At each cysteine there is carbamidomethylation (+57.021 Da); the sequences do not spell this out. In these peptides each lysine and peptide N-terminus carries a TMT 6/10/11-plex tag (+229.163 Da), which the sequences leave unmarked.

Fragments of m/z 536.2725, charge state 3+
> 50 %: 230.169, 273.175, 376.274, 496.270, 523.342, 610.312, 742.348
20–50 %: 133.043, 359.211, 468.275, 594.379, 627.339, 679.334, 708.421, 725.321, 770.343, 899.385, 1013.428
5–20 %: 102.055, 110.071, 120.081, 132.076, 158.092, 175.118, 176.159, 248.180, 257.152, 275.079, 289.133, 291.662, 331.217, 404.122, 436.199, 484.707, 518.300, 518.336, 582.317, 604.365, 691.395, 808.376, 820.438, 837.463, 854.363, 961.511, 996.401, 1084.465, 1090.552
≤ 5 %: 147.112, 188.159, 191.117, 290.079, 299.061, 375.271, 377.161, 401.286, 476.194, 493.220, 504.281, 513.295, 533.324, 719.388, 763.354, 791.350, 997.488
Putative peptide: EHNCENAFK
Chance of being right: 0.99
Modifications: only the fixed ones
Explained intensity: 72%
Cleavages seen: 8 of 8
Measured neutral mass: 1605.796 Da
Order not fixed by the main ion series: none
Explained peaks: 102.055 -> immonium E, 110.071 -> immonium H, 120.081 -> immonium F, 133.043 -> immonium C(cam), 230.169 -> cleaved tag, 275.079 -> internal NC, 290.079 -> internal CE, 331.217 -> a_1+, 359.211 -> b_1+, 376.274 -> y_1+, 377.161 -> b_4-NH3++, 404.122 -> internal NCE, 468.275 -> a_2+, 496.270 -> b_2+, 523.342 -> y_2+, 582.317 -> a_3+, 594.379 -> y_3+, 610.312 -> b_3+, 691.395 -> y_4-NH3+, 708.421 -> y_4+, 742.348 -> a_4+, 770.343 -> b_4+, 820.438 -> y_5-NH3+, 837.463 -> y_5+, 899.385 -> b_5+, 996.401 -> b_6-NH3+, 997.488 -> y_6+, 1013.428 -> b_6+, 1084.465 -> b_7+

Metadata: organism=Nematostella vectensis. Recorded for this sample: material: decellularized mesoglea (extracellular matrix). Digestion was done with trypsin. Acquired on Q Exactive.